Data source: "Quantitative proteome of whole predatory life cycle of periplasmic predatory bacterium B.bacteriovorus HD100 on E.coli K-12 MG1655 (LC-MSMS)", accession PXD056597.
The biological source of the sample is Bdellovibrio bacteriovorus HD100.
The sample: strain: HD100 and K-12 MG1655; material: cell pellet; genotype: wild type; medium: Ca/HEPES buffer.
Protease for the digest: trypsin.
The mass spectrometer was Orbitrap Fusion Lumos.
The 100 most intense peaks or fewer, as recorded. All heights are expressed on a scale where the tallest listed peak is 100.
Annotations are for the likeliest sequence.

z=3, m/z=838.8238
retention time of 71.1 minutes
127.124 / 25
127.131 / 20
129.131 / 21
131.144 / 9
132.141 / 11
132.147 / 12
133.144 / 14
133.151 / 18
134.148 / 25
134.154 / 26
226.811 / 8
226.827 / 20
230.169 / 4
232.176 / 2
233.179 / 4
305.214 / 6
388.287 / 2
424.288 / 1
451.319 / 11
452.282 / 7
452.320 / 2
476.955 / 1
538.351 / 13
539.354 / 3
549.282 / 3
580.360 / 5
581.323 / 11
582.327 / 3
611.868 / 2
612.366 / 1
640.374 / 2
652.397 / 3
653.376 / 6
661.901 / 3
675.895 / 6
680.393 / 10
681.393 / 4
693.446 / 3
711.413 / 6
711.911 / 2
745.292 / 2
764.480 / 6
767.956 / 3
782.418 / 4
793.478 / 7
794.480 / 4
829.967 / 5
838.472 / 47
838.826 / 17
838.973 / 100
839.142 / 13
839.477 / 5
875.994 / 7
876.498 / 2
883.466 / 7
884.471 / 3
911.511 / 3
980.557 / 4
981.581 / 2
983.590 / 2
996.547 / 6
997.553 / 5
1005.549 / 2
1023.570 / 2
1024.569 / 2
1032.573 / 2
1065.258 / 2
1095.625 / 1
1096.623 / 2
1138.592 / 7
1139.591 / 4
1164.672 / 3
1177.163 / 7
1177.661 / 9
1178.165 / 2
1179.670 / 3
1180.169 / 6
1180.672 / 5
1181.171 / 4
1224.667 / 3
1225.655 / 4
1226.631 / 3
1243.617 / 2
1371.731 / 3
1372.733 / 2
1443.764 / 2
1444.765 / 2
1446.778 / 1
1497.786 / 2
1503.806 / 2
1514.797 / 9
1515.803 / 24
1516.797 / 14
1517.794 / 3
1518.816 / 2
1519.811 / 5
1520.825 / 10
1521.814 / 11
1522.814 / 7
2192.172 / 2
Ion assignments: y1 +K(+304.21) at 451.32 | y2 +E at 580.36 | y3 +L at 693.45 | y4 +A at 764.48 | y6 +TD at 980.56 | y8 +AL at 1164.67 | y13^2+ at 983.59 | b2 +(+304.21)-ED at 549.28 | b3 +K(+304.21) at 981.58 | b5^2+ +LQ at 611.87 | b6^2+ +G at 640.37 | b7^2+ +A at 675.90 | b8^2+ +A at 711.41 | b9^2+ +L at 767.96 | b11^2+ +TD at 875.99 | b12^2+ +A at 911.51 | b14^2+ +LE at 1032.57 | b14-18^2+ at 1023.57 | precursor^3+ at 838.83 | cleaved tag at 305.21 | reporter at 127.12 | reporter at 127.13 | reporter at 129.13 | reporter at 131.14 | reporter at 132.14 | reporter at 132.15 | reporter at 133.14 | reporter at 133.15 | reporter at 134.15 | reporter at 134.15 | y1 isotope at 452.32 | b5^2+ isotope at 612.37 | b8^2+ isotope at 711.91 | b11^2+ isotope at 876.50
Ranked matches:
1. (+304.21)-EDK(+304.21)LQGAALTDALEK(+304.21): near certain
PTMs: a TMTpro tag on the N-terminus, a TMTpro tag on K3 and a TMTpro tag on K15
Elemental formula: C92[13C]21H191N21[15N]6O35
Calculated monoisotopic mass: 2513.4523 Da
Protein: Biopterin-dependent aromatic amino acid hydroxylase family profile domain-containing protein (Bd3537, Q6MHK4)
Residues: 502-516
Residues whose order the peaks leave open: E1-D2, L4-Q5, T10-D11
Likely co-fragmented peptide: (+304.21)-FEVLTEDSK(+304.21) (2+, m/z 838.47): y2 at 538.35 | b2 at 581.32 | y3 at 653.38 | b3 at 680.39 | y4 at 782.42 | b4 at 793.48 | y5 at 883.47 | y6 at 996.55 | y7 at 1095.63 | b7 at 1138.59 | y8 at 1224.67